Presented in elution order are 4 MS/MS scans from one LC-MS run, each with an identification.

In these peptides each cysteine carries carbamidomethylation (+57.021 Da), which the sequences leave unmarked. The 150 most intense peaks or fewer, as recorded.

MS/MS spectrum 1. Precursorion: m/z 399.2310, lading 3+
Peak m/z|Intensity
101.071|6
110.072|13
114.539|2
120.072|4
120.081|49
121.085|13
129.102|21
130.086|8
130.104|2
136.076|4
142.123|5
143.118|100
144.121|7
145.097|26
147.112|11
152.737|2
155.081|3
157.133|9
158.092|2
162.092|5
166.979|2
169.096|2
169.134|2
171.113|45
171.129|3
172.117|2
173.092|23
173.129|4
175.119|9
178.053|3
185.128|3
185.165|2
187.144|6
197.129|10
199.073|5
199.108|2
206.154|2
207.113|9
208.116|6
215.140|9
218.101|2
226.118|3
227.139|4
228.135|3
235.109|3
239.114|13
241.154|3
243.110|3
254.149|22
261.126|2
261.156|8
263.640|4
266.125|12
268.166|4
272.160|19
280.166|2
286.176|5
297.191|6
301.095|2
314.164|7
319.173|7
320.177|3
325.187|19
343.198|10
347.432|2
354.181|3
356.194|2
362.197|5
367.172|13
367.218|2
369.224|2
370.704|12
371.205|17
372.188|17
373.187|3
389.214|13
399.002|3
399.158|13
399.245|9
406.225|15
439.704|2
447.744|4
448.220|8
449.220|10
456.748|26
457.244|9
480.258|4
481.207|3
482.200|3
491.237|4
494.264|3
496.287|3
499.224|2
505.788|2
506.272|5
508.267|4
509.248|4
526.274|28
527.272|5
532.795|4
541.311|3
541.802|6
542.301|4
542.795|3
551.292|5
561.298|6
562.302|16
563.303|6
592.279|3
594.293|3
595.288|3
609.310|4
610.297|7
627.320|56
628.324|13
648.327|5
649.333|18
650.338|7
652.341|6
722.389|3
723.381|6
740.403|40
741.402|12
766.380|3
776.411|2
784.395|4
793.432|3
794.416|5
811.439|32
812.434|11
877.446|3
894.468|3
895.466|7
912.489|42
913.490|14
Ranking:
1. IGITAITHQNK [0.99]
Cleavages seen: 10 of 10
Marked peaks: 147.112: y_1 +K | 261.156: y_2 +N | 389.214: y_3 +Q | 526.274: y_4 +H | 263.640: y_4²⁺ | 627.320: y_5 +T | 314.164: y_5²⁺ | 740.403: y_6 +I | 370.704: y_6²⁺ | 811.439: y_7 +A | 406.225: y_7²⁺ | 912.489: y_8 +T | 456.748: y_8²⁺ | 541.802: y_10²⁺ +GI | 171.113: b_2 +IG | 129.102: y_1-H2O | 130.086: y_1-NH3 | 371.205: y_3-H2O | 372.188: y_3-NH3 | 509.248: y_4-NH3 | 609.310: y_5-H2O | 610.297: y_5-NH3 | 722.389: y_6-H2O | 723.381: y_6-NH3 | 362.197: y_6-NH3²⁺ | 793.432: y_7-H2O | 794.416: y_7-NH3 | 895.466: y_8-NH3 | 447.744: y_8-H2O²⁺ | 532.795: y_10-H2O²⁺ | 143.118: a_2 | 145.097: int(TA-CO) | 155.081: int(TA-H2O) | 157.133: int(AI-CO) | 173.092: int(TA) | 185.128: int(AI) | 187.144: int(IT-CO) | 197.129: int(IT-H2O) | 215.140: int(IT) | 239.114: int(TH) | 243.110: int(QN) | 254.149: int(GIT-H2O) | 266.125: int(HQ) | 268.166: int(ITA-H2O) | 272.160: int(GIT) | 286.176: int(ITA) | 343.198: int(GITA) | 367.172: int(THQ) | 480.258: int(ITHQ) | 101.071: imm Q | 110.072: imm H | 130.104: y_1-H2O+i | 144.121: a_2+i | 172.117: b_2+i | 373.187: y_3-NH3+i | 527.272: y_4+i | 542.301: y_10²⁺+i | 628.324: y_5+i | 741.402: y_6+i | 913.490: y_8+i

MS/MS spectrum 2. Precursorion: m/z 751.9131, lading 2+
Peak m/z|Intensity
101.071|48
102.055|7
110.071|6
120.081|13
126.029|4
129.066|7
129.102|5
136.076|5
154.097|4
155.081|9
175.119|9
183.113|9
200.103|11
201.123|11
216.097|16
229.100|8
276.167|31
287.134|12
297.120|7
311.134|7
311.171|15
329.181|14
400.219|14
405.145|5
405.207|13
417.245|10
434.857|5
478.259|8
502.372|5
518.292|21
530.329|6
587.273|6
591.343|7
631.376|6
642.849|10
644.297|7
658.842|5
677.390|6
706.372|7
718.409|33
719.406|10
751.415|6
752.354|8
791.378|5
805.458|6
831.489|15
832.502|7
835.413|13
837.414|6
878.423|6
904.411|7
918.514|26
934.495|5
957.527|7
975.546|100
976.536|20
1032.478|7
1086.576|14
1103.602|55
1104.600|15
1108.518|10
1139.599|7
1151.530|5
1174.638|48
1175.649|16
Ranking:
1. LSQAQGSLSILETR [0.99]
Cleavages seen: 12 of 13
Marked peaks: 175.119: y_1 +R | 276.167: y_2 +T | 405.207: y_3 +E | 518.292: y_4 +L | 631.376: y_5 +I | 718.409: y_6 +S | 831.489: y_7 +L | 918.514: y_8 +S | 975.546: y_9 +G | 1103.602: y_10 +Q | 1174.638: y_11 +A | 201.123: b_2 +LS | 329.181: b_3 +Q | 400.219: b_4 +A | 957.527: y_9-H2O | 1086.576: y_10-NH3 | 642.849: y_12-H2O²⁺ | 183.113: b_2-H2O | 311.171: b_3-H2O | 200.103: int(QA) | 216.097: int(SQ) | 287.134: int(SQA) | 101.071: imm Q | 102.055: imm E | 719.406: y_6+i | 1104.600: y_10+i | 1175.649: y_11+i

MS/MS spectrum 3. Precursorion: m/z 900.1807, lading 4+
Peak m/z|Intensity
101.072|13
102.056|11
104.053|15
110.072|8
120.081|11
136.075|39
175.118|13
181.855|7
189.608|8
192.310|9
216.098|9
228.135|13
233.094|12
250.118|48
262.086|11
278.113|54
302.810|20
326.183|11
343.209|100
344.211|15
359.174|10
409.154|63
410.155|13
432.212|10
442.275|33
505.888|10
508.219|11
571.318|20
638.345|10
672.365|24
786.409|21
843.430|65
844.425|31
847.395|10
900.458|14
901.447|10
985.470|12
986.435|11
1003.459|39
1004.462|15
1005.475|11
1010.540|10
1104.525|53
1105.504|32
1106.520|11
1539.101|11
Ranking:
1. NYMVQTEDQYIFIHDALLEAVTCGNTEVPAR [0.90]
Cleavages seen: 11 of 30
Marked peaks: 175.118: y_1 +R | 343.209: y_3 +PA | 442.275: y_4 +V | 571.318: y_5 +E | 672.365: y_6 +T | 786.409: y_7 +N | 843.430: y_8 +G | 1003.459: y_9 +C | 278.113: b_2 +NY | 409.154: b_3 +M | 508.219: b_4 +V | 326.183: y_3-NH3 | 986.435: y_9-NH3 | 250.118: a_2 | 216.098: int(NT) | 228.135: int(VQ) | 262.086: int(TC) | 359.174: int(MVQ) | 101.072: imm Q | 102.056: imm E | 104.053: imm M | 110.072: imm H | 120.081: imm F | 136.075: imm Y | 344.211: y_3+i | 410.155: b_3+i | 1004.462: y_9+i

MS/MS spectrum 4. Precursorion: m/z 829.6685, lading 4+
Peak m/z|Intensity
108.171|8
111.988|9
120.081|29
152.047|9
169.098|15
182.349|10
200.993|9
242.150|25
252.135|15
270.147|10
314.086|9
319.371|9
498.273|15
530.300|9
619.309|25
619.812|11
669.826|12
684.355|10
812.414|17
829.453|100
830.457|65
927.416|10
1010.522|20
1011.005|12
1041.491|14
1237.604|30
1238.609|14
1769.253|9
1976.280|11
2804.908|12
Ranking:
1. LQLSFSIFCAEPATLLADTPVNDGAWHSVR [0.90]
Cleavages seen: 8 of 29
Marked peaks: 498.273: y_4 | 684.355: y_5 +W | 812.414: y_7 +GA | 1041.491: y_9 +ND | 1237.604: y_11 +PV | 619.309: y_11²⁺ | 669.826: y_12²⁺ +T | 1010.522: y_19²⁺ | 242.150: b_2 +LQ | 169.098: int(PA) | 120.081: imm F | 619.812: y_11²⁺+i | 1238.609: y_11+i

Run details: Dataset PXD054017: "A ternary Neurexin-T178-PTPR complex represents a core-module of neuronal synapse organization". Organisms in this study: Mus musculus and Rattus norvegicus. The digest was prepared with trypsin.